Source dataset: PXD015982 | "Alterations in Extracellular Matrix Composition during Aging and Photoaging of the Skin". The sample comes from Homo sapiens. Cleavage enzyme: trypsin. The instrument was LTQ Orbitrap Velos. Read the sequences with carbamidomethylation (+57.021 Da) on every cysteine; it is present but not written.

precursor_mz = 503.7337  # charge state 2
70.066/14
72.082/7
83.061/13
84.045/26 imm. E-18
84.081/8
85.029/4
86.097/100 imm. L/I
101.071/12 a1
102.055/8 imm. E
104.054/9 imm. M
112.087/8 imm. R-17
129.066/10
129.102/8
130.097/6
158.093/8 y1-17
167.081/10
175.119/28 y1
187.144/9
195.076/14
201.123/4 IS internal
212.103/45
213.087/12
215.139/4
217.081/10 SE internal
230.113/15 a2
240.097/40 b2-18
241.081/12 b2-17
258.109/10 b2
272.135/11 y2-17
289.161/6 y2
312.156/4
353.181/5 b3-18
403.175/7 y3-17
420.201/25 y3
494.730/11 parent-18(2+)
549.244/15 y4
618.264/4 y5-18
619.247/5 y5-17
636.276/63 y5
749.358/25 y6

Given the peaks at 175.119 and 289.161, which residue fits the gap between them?
Observed 114.042, residue mass 114.043, matched to asparagine (N).

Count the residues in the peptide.
A total of 8 residues.

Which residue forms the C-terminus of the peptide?
Arginine, written R.

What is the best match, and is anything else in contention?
{"QEISEMNR": 0.99}

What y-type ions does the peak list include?
y1, y2, y3, y4, y5 and y6.

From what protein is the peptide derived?
Keratin, type II cytoskeletal 75 (KRT75, O95678), residues 365 to 372.